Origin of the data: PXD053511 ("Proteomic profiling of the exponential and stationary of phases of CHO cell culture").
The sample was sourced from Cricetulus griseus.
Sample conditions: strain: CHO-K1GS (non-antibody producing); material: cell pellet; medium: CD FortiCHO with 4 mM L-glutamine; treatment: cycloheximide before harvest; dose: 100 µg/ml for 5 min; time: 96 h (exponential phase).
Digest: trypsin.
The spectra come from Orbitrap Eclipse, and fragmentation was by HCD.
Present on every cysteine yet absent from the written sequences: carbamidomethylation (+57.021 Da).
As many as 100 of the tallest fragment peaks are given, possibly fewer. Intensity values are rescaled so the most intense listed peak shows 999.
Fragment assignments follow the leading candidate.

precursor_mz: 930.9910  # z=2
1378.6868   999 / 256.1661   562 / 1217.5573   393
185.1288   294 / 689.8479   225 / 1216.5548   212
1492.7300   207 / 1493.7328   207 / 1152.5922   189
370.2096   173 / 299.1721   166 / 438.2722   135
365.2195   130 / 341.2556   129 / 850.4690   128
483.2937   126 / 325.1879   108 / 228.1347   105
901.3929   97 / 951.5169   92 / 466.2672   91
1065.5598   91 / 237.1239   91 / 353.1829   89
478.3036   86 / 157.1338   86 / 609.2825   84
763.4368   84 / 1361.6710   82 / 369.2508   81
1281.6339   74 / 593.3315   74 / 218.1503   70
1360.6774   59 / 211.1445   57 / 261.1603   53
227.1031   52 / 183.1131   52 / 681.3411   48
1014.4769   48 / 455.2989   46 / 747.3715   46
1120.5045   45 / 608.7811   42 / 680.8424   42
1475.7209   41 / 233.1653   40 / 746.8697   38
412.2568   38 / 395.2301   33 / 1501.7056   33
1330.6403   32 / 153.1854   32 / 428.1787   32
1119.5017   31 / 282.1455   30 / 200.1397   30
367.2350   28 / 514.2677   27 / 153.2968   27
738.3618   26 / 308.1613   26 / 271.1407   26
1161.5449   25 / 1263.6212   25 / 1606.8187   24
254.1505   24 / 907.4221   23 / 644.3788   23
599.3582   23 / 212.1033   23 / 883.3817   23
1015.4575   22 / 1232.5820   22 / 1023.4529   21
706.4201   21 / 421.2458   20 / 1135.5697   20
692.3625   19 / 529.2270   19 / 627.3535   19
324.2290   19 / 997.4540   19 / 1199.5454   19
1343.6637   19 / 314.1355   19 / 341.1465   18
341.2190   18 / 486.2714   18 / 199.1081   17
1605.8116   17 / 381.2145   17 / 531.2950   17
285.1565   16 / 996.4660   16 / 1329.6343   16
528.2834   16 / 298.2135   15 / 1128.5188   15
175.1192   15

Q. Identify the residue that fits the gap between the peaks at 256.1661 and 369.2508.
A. Spacing 113.0847 -> leucine or isoleucine (L/I), residue mass 113.0841.

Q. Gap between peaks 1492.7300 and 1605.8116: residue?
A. The distance between the peaks is 113.0816, which fits the residue mass of leucine or isoleucine (L/I), 113.0841.

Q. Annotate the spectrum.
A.
m/z 218.1503: y2 +AK
m/z 365.2195: y3 +F
m/z 478.3036: y4 +I
m/z 593.3315: y5 +D
m/z 706.4201: y6 +L
m/z 763.4368: y7 +G
m/z 850.4690: y8 +S
m/z 951.5169: y9 +T
m/z 1065.5598: y10 +N
m/z 1152.5922: y11 +S
m/z 1281.6339: y12 +E
m/z 1378.6868: y13 +P
m/z 689.8479: y13²⁺
m/z 1492.7300: y14 +N
m/z 746.8697: y14²⁺
m/z 1605.8116: y15 +L
m/z 185.1288: b2 +LA
m/z 256.1661: b3 +A
m/z 369.2508: b4 +L
m/z 483.2937: b5 +N
m/z 200.1397: y2-H2O
m/z 1135.5697: y11-NH3
m/z 1263.6212: y12-H2O
m/z 1360.6774: y13-H2O
m/z 1361.6710: y13-NH3
m/z 680.8424: y13-H2O²⁺
m/z 681.3411: y13-NH3²⁺
m/z 738.3618: y14-NH3²⁺
m/z 466.2672: b5-NH3
m/z 692.3625: b7-NH3
m/z 157.1338: a2
m/z 341.2556: a4
m/z 455.2989: a5
m/z 199.1081: PE-CO internal
m/z 212.1033: NP internal
m/z 227.1031: PE internal
m/z 228.1347: LN internal
m/z 299.1721: ALN internal
m/z 314.1355: PES internal
m/z 325.1879: LNP internal
m/z 341.1465: NPE internal
m/z 370.2096: AALN internal
m/z 428.1787: NPES internal
m/z 529.2270: PESNT internal
m/z 747.3715: y14²⁺ M+1
m/z 1493.7328: y14 M+1
m/z 1606.8187: y15 M+1

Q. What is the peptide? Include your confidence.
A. LAALNPESNTSGLDIFAK
Match probability: 0.99
Probably mixed in: LFVGNLPPDITEEEMR/2 at m/z 930.47, with y1 175.1192, b2 261.1603, b5 531.2950, b6 644.3788, y7 907.4221, y9 1119.5017, y10 1216.5548, y11 1329.6343